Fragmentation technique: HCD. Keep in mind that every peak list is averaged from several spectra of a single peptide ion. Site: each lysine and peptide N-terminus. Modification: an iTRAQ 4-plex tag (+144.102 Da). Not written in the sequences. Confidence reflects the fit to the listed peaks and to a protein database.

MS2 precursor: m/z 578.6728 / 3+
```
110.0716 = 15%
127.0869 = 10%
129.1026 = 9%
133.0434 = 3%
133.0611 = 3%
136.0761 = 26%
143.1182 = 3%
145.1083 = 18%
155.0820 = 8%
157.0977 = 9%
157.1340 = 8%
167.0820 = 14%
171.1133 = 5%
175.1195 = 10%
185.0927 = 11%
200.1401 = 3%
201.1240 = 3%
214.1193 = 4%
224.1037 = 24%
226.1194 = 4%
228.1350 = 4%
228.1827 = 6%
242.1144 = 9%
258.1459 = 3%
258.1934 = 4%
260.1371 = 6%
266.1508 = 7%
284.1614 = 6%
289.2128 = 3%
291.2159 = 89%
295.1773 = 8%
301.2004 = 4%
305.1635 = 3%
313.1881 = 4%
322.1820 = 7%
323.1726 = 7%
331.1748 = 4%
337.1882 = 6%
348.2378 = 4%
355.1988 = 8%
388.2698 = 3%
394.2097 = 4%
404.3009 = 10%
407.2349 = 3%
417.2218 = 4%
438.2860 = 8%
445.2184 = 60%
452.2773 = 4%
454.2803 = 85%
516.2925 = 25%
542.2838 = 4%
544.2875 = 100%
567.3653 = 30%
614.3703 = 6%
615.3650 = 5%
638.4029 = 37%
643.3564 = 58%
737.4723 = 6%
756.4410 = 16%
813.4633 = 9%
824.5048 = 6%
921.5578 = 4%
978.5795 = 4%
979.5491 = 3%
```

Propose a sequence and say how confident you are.
DANVVIGPSVAIYK
How sure: very strong

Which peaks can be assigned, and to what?
291.22 [y1] | 454.28 [y2] | 567.37 [y3] | 638.40 [y4] | 737.47 [y5] | 824.50 [y6] | 921.56 [y7] | 978.58 [y8] | 260.14 [b1] | 331.17 [b2] | 445.22 [b3] | 544.29 [b4] | 643.36 [b5] | 756.44 [b6] | 813.46 [b7] | 452.28 [y7-H2O++] | 417.22 [a3] | 516.29 [a4] | 615.37 [a5] | 127.09 [internal-GP-CO] | 143.12 [internal-IG-CO] | 155.08 [internal-GP] | 157.10 [internal-PS-CO] | 167.08 [internal-PS-H2O] | 171.11 [internal-IG] | 185.09 [internal-PS] | 214.12 [internal-NV] | 224.10 [internal-GPS-H2O] | 242.11 [internal-GPS] | 258.15 [internal-SVA] | 266.15 [internal-PSV-H2O] | 284.16 [internal-PSV] | 313.19 [internal-NVV] | 355.20 [internal-IGPS] | 136.08 [immonium Y] | 145.11 [tag ion]